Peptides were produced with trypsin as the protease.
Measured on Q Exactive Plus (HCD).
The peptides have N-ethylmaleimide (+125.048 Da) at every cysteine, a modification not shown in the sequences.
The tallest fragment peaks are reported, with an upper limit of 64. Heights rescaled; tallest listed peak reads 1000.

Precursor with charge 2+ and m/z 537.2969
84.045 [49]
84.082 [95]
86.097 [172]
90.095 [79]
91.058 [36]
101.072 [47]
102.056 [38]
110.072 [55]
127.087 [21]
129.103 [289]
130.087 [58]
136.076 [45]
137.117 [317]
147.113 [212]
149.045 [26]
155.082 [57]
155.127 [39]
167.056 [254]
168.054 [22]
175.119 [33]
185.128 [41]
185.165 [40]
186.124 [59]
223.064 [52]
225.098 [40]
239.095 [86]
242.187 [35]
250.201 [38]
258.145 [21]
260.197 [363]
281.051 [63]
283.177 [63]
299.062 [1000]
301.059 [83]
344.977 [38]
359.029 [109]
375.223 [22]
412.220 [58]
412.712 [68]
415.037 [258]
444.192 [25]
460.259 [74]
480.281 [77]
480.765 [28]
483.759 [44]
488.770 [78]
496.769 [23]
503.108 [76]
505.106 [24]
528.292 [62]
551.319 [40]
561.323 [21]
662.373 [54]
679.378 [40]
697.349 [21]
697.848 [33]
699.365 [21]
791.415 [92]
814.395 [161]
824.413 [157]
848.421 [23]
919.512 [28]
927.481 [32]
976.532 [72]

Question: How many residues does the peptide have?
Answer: 10 residues in total.

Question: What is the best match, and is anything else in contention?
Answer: PGKETSVDLK (99%)

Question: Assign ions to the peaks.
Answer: 147.113: y(1), 260.197: y(2), 375.223: y(3), 561.323: y(5), 662.373: y(6), 791.415: y(7), 919.512: y(8), 460.259: y(8)++, 976.532: y(9), 488.770: y(9)++, 155.082: b(2), 283.177: b(3), 412.220: b(4), 699.365: b(7), 814.395: b(8), 927.481: b(9), 129.103: y(1)-H2O, 130.087: y(1)-NH3, 242.187: y(2)-H2O, 127.087: a(2), 528.292: precursor-H2O++, 84.045: imm. E-H2O, 84.082: imm. K-NH3, 86.097: imm. L/I, 102.056: imm. E